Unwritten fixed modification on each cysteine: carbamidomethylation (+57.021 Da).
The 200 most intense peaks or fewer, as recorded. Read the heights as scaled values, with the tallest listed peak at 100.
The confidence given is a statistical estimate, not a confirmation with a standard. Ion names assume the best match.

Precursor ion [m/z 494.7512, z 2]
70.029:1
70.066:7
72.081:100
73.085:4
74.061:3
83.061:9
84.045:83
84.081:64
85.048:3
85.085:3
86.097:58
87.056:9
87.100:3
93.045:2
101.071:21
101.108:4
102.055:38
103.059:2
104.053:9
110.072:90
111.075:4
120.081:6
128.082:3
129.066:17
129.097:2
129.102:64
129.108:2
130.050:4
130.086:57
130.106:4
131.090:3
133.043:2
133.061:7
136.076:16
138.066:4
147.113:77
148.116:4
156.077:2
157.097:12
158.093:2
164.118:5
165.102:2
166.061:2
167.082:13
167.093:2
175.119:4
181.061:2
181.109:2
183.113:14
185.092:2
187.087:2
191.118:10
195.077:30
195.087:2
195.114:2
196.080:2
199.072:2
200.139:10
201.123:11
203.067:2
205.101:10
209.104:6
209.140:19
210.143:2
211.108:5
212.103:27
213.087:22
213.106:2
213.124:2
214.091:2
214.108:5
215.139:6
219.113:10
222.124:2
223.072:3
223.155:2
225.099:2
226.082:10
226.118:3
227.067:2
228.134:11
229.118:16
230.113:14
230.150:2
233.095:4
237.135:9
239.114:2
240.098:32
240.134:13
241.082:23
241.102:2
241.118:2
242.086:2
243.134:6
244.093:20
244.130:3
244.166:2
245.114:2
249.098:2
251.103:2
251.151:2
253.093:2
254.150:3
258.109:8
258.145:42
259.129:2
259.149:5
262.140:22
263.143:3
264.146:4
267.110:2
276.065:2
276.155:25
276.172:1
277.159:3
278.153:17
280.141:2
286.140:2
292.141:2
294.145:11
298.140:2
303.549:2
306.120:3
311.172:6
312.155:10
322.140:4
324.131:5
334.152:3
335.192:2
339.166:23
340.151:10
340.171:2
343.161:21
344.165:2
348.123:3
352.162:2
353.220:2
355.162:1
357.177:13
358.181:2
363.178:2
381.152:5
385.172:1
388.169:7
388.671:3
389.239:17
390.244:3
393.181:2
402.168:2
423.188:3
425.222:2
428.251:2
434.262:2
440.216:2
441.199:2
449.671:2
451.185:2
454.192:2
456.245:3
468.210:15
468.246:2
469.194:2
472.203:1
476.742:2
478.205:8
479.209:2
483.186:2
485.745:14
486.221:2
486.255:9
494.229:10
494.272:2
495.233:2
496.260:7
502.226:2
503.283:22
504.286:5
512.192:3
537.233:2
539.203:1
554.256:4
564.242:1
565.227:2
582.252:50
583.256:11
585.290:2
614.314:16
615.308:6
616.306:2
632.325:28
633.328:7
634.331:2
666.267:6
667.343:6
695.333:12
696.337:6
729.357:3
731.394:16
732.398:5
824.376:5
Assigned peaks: [(147.113, "y1 +K"), (276.155, "y2 +E"), (389.239, "y3 +L"), (503.283, "y4 +N"), (632.325, "y5 +E"), (731.394, "y6 +V"), (258.109, "b2 +QE"), (357.177, "b3 +V"), (486.221, "b4 +E"), (129.102, "y1-H2O"), (130.086, "y1-NH3"), (258.145, "y2-H2O"), (259.129, "y2-NH3"), (486.255, "y4-NH3"), (614.314, "y5-H2O"), (240.098, "b2-H2O"), (241.082, "b2-NH3"), (339.166, "b3-H2O"), (340.151, "b3-NH3"), (468.210, "b4-H2O"), (469.194, "b4-NH3"), (582.252, "b5-H2O"), (695.333, "b6-H2O"), (824.376, "b7-H2O"), (101.071, "a1"), (230.113, "a2"), (485.745, "prec-H2O(2+)"), (200.139, "int(NL-CO)"), (201.123, "int(EV-CO)"), (211.108, "int(EV-H2O)"), (215.139, "int(LE-CO)"), (226.082, "int(EN-H2O)"), (228.134, "int(NL)"), (229.118, "int(EV)"), (243.134, "int(LE)"), (244.093, "int(EN)"), (343.161, "int(VEN)"), (456.245, "int(VENL)"), (472.203, "int(EVEN)"), (72.081, "imm(V)"), (84.045, "imm(E-H2O)"), (84.081, "imm(K-NH3)"), (86.097, "imm(L/I)"), (87.056, "imm(N)"), (101.108, "imm(K)"), (102.055, "imm(E)"), (73.085, "imm(V)+i"), (85.048, "imm(E-H2O)+i"), (85.085, "imm(K-NH3)+i"), (87.100, "imm(L/I)+i"), (103.059, "imm(E)+i"), (131.090, "y1-NH3+i"), (148.116, "y1+i"), (241.102, "b2-H2O+i"), (242.086, "b2-NH3+i"), (259.149, "y2-H2O+i"), (277.159, "y2+i"), (340.171, "b3-H2O+i"), (344.165, "int(VEN)+i"), (358.181, "b3+i"), (390.244, "y3+i"), (504.286, "y4+i"), (583.256, "b5-H2O+i"), (633.328, "y5+i"), (634.331, "y5+2i"), (696.337, "b6-H2O+i"), (732.398, "y6+i")]
Matches:
1) QEVENLEK: 99%
Modifications: none; Precursor error: +0.6 ppm; Share of listed intensity explained: 62%; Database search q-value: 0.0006; Order not shown by the fragments: Q1-E2

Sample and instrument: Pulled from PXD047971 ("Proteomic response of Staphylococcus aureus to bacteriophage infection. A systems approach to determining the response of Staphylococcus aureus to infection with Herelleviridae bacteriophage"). organism=Staphylococcus aureus. The sample: strain: SA191REV (sequence type 239); material: cells; medium: LB. The peptides result from digestion with trypsin. The data come from Q Exactive HF.